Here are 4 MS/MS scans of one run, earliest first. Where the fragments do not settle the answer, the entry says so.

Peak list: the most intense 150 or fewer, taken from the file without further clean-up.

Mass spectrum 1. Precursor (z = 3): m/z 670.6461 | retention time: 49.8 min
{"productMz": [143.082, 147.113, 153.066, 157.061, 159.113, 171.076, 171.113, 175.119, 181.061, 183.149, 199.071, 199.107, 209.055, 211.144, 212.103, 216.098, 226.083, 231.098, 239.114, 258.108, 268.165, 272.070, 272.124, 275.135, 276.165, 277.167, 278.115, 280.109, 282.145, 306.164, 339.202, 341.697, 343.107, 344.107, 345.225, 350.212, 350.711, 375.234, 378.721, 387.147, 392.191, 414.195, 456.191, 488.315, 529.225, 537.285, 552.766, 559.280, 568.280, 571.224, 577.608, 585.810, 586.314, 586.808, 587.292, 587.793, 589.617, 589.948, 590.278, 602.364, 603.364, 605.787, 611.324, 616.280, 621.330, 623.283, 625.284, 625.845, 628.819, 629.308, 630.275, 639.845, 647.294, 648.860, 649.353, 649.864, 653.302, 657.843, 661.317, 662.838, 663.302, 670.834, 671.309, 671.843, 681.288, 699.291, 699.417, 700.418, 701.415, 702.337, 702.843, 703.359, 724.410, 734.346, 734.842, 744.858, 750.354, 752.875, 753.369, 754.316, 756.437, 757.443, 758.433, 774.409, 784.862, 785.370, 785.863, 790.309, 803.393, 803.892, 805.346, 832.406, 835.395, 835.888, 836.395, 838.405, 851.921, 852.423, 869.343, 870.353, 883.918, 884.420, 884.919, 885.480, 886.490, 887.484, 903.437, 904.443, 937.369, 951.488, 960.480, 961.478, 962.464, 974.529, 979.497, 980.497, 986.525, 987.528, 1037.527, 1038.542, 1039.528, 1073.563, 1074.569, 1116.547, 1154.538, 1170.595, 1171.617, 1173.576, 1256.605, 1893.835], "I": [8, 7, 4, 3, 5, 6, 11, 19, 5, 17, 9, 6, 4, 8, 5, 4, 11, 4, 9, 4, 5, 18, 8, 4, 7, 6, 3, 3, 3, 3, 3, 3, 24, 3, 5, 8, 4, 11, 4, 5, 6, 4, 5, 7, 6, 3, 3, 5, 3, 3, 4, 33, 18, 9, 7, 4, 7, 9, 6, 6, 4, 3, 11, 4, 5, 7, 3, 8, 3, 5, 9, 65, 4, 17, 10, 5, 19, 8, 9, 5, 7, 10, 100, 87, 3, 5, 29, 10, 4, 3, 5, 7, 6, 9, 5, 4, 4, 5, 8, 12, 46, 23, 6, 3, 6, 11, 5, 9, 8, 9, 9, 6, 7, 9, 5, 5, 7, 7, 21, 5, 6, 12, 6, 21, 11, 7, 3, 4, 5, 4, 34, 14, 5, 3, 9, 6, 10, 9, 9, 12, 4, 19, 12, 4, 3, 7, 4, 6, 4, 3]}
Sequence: (+27.99)-AADKDTC(+57.02)FSTEGPNLVTR - 0.45; else AADK(+27.99)DTC(+57.02)FSTEGPNLVTR - 0.40
The fragments leave the site open.
Ion assignments (best match): y1 = 175.119, y2 = 276.165, y3 = 375.234, y4 = 488.315, y5 = 602.364, y6 = 699.417, y6++ = 350.212, y7 = 756.437, y7++ = 378.721, y8 = 885.480, y9 = 986.525, y10 = 1073.563, y10++ = 537.285, b2 = 171.076, b4 = 414.195, b5 = 529.225, b6 = 630.275, b7 = 790.309, b8 = 937.369, y6-NH3++ = 341.697, b2-H2O = 153.066, b7-NH3++ = 387.147, a2 = 143.082, a3 = 258.108, y6++ iso1 = 350.711, y5 iso1 = 603.364, y6 iso1 = 700.418, y6 iso2 = 701.415, y7 iso1 = 757.443, y8 iso1 = 886.490, y9 iso1 = 987.528, y10 iso1 = 1074.569

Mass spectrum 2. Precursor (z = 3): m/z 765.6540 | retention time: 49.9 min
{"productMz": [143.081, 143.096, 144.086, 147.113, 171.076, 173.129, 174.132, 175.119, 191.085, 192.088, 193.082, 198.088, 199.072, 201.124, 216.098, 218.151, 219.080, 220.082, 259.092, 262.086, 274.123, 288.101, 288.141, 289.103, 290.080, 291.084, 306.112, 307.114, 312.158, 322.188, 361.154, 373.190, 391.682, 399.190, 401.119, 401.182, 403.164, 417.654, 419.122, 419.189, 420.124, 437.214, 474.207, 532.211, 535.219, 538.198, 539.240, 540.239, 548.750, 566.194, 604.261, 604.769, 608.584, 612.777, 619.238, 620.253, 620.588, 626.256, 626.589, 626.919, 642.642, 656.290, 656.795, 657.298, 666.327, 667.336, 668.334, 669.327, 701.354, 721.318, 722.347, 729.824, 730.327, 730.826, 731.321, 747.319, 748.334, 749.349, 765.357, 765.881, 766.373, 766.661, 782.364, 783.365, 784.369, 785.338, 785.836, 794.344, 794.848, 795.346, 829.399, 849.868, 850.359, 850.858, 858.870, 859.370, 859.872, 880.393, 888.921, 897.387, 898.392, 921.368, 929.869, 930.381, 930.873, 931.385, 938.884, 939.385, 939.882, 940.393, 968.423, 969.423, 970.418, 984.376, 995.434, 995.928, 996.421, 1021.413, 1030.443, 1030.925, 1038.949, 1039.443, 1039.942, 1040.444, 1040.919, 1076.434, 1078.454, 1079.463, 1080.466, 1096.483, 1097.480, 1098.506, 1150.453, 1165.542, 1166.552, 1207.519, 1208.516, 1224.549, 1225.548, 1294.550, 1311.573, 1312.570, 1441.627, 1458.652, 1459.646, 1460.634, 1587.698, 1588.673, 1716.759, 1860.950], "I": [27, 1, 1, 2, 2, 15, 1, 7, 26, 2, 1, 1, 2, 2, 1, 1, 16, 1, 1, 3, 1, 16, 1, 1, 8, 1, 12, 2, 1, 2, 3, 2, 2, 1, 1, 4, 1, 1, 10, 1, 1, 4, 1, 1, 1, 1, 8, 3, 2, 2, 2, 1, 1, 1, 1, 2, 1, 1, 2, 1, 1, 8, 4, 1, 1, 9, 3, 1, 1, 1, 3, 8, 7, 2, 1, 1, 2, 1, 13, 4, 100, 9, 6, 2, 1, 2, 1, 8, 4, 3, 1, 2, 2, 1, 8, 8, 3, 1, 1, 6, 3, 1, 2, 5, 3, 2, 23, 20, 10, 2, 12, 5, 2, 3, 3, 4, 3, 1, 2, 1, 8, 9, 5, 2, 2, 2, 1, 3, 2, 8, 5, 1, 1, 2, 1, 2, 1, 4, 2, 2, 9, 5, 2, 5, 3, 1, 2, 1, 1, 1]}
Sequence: SMSIC(+57.02)EEFSQQADDKGC(+57.02)FR - 0.99
Ion assignments: y1 = 175.119, y2 = 322.188, y4 = 539.240, y5 = 667.336, y6 = 782.364, y6++ = 391.682, y7 = 897.387, y8 = 968.423, y9 = 1096.483, y9++ = 548.750, y10 = 1224.549, y10++ = 612.777, y11 = 1311.573, y11++ = 656.290, y12 = 1458.652, y12++ = 729.824, y13 = 1587.698, y13++ = 794.344, y14++ = 858.870, y15++ = 938.884, y16++ = 995.434, y17++ = 1038.949, b2 = 219.080, b3 = 306.112, b4 = 419.189, b8 = 984.376, y9-NH3 = 1079.463, y10-NH3 = 1207.519, y10-NH3++ = 604.261, y11-NH3 = 1294.550, y12-NH3 = 1441.627, y12-NH3++ = 721.318, y13-H2O++ = 785.338, y14-H2O++ = 849.868, y14-NH3++ = 850.359, y15-H2O++ = 929.869, y15-NH3++ = 930.381, y17-NH3++ = 1030.443, b3-H2O = 288.101, b4-H2O = 401.182, a2 = 191.085, internal SI-CO = 173.129, internal SQ-H2O = 198.088, internal SI = 201.124, internal SQ = 216.098, internal EE = 259.092, internal C(+57.02)E-CO = 262.086, internal IC(+57.02) = 274.123, internal C(+57.02)E = 290.080, internal SIC(+57.02) = 361.154, internal IC(+57.02)E = 403.164, internal C(+57.02)EE = 419.122, internal IC(+57.02)EE = 532.211, internal C(+57.02)EEF = 566.194, internal SI-CO iso1 = 174.132, a2 iso1 = 192.088, b2 iso1 = 220.082, b3-H2O iso1 = 289.103, internal C(+57.02)E iso1 = 291.084, b3 iso1 = 307.114, internal C(+57.02)EE iso1 = 420.124, y4 iso1 = 540.239, y11++ iso1 = 656.795, y11++ iso2 = 657.298, y5 iso1 = 668.334, y12++ iso1 = 730.327, y12++ iso2 = 730.826, y12++ iso3 = 731.321, y6 iso1 = 783.365, y6 iso2 = 784.369, y13-H2O++ iso1 = 785.836, y13++ iso1 = 794.848, y13++ iso2 = 795.346, y14-NH3++ iso1 = 850.858, y14++ iso1 = 859.370, y14++ iso2 = 859.872, y7 iso1 = 898.392, y15++ iso1 = 939.385, y15++ iso2 = 939.882, y8 iso1 = 969.423, y8 iso2 = 970.418, y16++ iso1 = 995.928, y16++ iso2 = 996.421, y17++ iso1 = 1039.443, y17++ iso2 = 1039.942, y17++ iso3 = 1040.444, y9-NH3 iso1 = 1080.466, y9 iso1 = 1097.480, y10-NH3 iso1 = 1208.516, y10 iso1 = 1225.548, y11 iso1 = 1312.570, y12 iso1 = 1459.646

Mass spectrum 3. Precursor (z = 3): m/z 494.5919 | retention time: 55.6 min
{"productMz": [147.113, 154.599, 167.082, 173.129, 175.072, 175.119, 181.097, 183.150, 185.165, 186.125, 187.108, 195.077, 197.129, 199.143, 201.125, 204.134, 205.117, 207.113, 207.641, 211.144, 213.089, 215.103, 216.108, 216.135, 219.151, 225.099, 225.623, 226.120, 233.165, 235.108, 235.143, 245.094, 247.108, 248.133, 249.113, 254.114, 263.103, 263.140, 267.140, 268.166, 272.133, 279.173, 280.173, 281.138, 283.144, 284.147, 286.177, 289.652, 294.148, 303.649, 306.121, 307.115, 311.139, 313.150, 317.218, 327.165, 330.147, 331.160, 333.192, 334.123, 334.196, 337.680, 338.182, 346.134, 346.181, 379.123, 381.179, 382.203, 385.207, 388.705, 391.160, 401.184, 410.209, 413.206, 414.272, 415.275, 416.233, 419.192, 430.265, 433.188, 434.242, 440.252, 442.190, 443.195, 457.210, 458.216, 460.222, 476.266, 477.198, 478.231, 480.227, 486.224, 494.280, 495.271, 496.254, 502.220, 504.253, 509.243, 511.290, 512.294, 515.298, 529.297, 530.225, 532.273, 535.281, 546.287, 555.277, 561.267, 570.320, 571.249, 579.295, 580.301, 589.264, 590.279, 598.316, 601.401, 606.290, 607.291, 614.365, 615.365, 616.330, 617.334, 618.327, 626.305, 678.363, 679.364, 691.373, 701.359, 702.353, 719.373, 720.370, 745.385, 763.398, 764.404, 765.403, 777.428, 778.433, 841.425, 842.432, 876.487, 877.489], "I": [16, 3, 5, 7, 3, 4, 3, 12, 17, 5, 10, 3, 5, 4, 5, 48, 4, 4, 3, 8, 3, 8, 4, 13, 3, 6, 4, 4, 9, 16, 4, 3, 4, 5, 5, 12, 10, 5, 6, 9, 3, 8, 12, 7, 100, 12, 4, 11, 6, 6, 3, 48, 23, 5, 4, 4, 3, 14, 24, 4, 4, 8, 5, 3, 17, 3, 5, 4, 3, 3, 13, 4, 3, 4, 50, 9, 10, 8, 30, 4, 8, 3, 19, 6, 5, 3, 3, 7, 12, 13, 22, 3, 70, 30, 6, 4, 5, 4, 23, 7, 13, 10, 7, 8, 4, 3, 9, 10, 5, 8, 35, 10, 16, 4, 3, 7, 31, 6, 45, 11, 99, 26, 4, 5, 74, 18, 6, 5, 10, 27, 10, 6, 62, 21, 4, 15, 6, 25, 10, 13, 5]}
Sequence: SKDFQLFSS(+27.99)PLGK - 0.90
Ion assignments: y1 = 147.113, y2 = 204.134, y3 = 317.218, y4 = 414.272, y4++ = 207.641, y5 = 529.297, y6 = 616.330, y7 = 763.398, y7++ = 382.203, y8 = 876.487, b2 = 216.135, b3 = 331.160, b4 = 478.231, b5 = 606.290, b5++ = 303.649, b6 = 719.373, y2-H2O = 186.125, y2-NH3 = 187.108, y5-H2O = 511.290, y6-H2O = 598.316, y7-H2O = 745.385, b3-H2O = 313.150, b4-H2O = 460.222, b5-NH3 = 589.264, b6-H2O = 701.359, b6-NH3 = 702.353, a6 = 691.373, internal PLG = 268.166, internal DFQ = 391.160, internal SS(+27.99)PL = 413.206, y4 iso1 = 415.275, y5-H2O iso1 = 512.294, b5 iso1 = 607.291, y6 iso1 = 617.334, b6 iso1 = 720.370, y7 iso1 = 764.404, y7 iso2 = 765.403, y8 iso1 = 877.489

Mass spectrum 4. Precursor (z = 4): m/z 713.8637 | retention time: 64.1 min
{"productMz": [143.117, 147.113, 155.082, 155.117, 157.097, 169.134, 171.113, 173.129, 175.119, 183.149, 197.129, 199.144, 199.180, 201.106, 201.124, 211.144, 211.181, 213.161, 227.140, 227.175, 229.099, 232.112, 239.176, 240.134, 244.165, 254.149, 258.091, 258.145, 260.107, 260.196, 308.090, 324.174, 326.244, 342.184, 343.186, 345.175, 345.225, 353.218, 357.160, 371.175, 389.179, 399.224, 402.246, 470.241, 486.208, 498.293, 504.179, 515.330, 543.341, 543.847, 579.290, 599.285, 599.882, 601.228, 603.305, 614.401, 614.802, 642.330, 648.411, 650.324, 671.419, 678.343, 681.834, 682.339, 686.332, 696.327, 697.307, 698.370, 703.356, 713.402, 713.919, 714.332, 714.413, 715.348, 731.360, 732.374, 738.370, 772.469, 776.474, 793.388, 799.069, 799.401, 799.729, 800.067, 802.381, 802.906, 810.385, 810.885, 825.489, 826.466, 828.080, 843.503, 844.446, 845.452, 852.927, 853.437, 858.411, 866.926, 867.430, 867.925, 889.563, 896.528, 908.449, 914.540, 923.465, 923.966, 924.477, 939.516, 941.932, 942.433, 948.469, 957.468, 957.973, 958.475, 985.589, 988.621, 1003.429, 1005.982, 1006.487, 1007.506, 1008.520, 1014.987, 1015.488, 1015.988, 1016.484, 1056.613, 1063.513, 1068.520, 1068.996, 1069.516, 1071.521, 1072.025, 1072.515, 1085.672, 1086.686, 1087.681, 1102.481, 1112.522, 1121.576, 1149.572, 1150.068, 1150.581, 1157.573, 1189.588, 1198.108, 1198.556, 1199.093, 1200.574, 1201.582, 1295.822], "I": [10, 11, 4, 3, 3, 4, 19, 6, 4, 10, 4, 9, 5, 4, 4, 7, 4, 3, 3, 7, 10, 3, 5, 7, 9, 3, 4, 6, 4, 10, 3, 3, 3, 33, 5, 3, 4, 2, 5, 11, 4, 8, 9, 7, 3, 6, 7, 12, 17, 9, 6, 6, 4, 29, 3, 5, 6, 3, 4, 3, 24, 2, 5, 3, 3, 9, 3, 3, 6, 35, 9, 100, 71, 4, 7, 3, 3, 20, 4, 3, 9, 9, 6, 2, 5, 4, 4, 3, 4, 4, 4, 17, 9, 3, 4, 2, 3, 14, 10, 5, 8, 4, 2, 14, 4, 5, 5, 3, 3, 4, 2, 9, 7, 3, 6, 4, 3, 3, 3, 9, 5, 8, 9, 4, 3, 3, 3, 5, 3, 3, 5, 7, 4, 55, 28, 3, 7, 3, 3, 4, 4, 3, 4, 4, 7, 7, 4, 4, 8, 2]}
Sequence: LGSLSPGVLDGLSQLQELYLQNNDLK with a calcium ion in place of two protons (+37.947 Da); the site is not settled - 0.90
Ion assignments: y1 = 147.113, y2 = 260.196, y5 = 603.305, y6 = 731.360, y7 = 844.446, y8 = 1007.506, y16++ = 957.468, y17++ = 1014.987, y18++ = 1071.521, y20++ = 1149.572, y21++ = 1198.108, b2 = 171.113, b3 = 258.145, b10 = 939.516, y16-H2O++ = 948.469, y21-NH3++ = 1189.588, b3-H2O = 240.134, b4-H2O = 353.218, a2 = 143.117, y7 iso1 = 845.452, y16++ iso1 = 957.973, y16++ iso2 = 958.475, y17++ iso1 = 1015.488, y17++ iso2 = 1015.988, y17++ iso3 = 1016.484, y18++ iso1 = 1072.025, y20++ iso1 = 1150.068

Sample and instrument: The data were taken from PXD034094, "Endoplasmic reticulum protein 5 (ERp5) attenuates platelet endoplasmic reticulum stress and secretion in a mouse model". Organism(s): Mus musculus. The sample: genotype: wild type; material: platelet releasate; treatment: thrombin 0.5 U/ml; time: 5 min; sex: male. Enzyme: trypsin. Instrument and fragmentation method: Q Exactive HF, HCD.